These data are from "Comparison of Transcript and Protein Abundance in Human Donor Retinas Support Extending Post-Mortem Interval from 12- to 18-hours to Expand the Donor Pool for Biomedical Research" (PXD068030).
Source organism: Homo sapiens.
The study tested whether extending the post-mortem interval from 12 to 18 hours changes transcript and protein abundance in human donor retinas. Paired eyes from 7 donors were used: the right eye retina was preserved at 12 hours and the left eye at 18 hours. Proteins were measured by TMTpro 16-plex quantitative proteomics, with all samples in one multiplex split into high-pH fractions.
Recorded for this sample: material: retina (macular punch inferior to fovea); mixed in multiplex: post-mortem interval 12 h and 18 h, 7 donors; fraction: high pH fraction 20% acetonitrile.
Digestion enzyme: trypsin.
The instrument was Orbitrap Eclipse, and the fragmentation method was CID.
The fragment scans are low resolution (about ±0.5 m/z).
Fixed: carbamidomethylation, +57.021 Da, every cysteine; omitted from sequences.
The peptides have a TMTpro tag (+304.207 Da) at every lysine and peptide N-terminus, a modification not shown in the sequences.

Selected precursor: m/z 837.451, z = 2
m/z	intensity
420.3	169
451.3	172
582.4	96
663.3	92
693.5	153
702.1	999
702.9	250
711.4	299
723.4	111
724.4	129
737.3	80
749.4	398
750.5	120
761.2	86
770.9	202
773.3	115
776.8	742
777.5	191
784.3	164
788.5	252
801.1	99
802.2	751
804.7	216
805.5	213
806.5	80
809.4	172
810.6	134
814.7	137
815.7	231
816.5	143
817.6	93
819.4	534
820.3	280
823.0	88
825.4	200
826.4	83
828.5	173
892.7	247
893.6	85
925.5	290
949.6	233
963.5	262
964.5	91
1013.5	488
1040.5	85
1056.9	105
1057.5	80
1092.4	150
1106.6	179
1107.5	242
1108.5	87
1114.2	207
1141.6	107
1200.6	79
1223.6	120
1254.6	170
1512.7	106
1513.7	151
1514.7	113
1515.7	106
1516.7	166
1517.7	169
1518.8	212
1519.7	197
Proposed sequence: DITDVDEMK, high
PTMs: only the fixed ones
Elemental formula: C59[13C]14H122N12[15N]4O25S
Theoretical neutral mass: 1672.8839 Da
Cleavages seen: 7 of 8
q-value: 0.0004
Source protein: RAD50-interacting protein 1 (RINT1, Q6NUQ1)
Location: 466-474
Species: Homo sapiens
Order not shown by the fragments: V5-D6
Fragment ions: 420.3 (b1); 451.3 (y1); 582.4 (y2); 693.5 (y3-H2O); 711.4 (y3); 749.4 (b4); 750.5 (b4 isotope); 809.4 (y4-NH3); 828.5 (precursor-H2O²⁺); 925.5 (y5); 963.5 (b6); 964.5 (b6 isotope); 1040.5 (y6); 1092.4 (b7); 1141.6 (y7); 1223.6 (b8); 1254.6 (y8)